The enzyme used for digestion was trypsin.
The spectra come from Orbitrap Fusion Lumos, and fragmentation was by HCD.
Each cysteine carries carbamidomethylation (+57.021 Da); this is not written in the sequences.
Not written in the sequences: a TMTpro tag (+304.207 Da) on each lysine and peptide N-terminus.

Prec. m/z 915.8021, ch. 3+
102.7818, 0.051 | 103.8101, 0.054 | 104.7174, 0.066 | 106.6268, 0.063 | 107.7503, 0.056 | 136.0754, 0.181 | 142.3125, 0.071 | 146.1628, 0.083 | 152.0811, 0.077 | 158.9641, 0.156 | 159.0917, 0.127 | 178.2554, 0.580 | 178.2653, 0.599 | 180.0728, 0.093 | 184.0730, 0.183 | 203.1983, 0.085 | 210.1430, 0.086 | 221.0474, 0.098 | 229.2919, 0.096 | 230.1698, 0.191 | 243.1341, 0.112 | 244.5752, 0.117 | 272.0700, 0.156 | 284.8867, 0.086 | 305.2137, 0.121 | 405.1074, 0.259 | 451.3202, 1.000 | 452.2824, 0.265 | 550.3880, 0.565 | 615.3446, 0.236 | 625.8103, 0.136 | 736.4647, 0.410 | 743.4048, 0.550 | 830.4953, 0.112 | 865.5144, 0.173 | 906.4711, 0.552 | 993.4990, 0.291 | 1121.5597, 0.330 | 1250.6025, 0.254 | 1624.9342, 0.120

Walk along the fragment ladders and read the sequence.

A precursor at m/z 915.8021 with charge 3+ means a neutral mass of 2744.384 Da.

Stepping through the y ions from the C-terminus, beginning from water plus a proton (19.018):
y1 451.3202: +432.3024 = K(+304.21)
y2 550.3880: +99.0678 = V
y3 736.4647: +186.0767 = W
y4 865.5144: +129.0497 = E
Whole peptide (MH+) minus the last y ion: 1879.88 = a gap, not read here

b series | from N-terminus | start H+ (1.007):
b1 452.2824: +451.2751 = F with the terminal +304.21
b2 615.3446: +163.0622 = Y
b3 743.4048: +128.0602 = Q
b4 906.4711: +163.0663 = Y
b5 993.4990: +87.0279 = S
b6 1121.5597: +128.0607 = Q
b7 1250.6025: +129.0428 = E

Between the cleavages of b 1250.6025 and y 865.5144, by the precursor mass: 630.28 = a gap, not read here

So far the sequence reads FYQYSQE<gap 630.28>EWVK, with masses in place of the unread parts.

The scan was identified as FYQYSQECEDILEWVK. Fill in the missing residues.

630.28 Da is C(+57.02)EDIL, whose residues add up to 630.268.
Calculated mass 2744.365 Da; observed 2744.384 Da.

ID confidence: very likely, 90%
Assigned peaks:
451.3202  y1
550.3880  y2
736.4647  y3
865.5144  y4
452.2824  b1
615.3446  b2
743.4048  b3
906.4711  b4
993.4990  b5
1121.5597  b6
1250.6025  b7
243.1341  internal LE
405.1074  internal CED
136.0754  Y immonium
159.0917  W immonium
305.2137  whole tag